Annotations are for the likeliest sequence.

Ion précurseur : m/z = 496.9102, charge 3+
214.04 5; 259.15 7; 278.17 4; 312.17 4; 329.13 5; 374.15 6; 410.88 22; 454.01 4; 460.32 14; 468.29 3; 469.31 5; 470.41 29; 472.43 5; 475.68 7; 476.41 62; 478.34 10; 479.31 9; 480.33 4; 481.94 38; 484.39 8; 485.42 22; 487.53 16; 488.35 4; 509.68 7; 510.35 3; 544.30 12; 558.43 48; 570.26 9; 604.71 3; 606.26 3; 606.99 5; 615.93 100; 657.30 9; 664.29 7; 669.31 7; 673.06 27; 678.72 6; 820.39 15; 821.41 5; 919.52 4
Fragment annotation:
259.15	b2
278.17	y2
329.13	y5++
374.15	b3
410.88	y6++
460.32	y7++
544.30	y4
558.43	y9++
570.26	b5
606.26	b10++
615.93	y10++
657.30	y5
669.31	b6
673.06	y11++
820.39	y6
821.41	y6 isotope
919.52	y7
Top hit: [Carbamidomethyl]-SNDPVVYLEHMK
Confidence in the match: moderate

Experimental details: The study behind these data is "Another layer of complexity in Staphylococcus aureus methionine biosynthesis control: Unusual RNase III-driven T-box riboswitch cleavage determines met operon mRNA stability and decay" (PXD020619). Sample species: Staphylococcus aureus subsp. aureus str. Newman. Recorded for this sample: strain: Newman; material: cells; medium: chemically defined medium without methionine; treatment: methionine addition after methionine deprivation; dose: 10 mM methionine; time: 60 min after methionine addition; method: Orbitrap Elite, label-free. The digest was prepared with trypsin. MS2 fragmentation method: CID. Fragment m/z values are accurate only to about 0.5.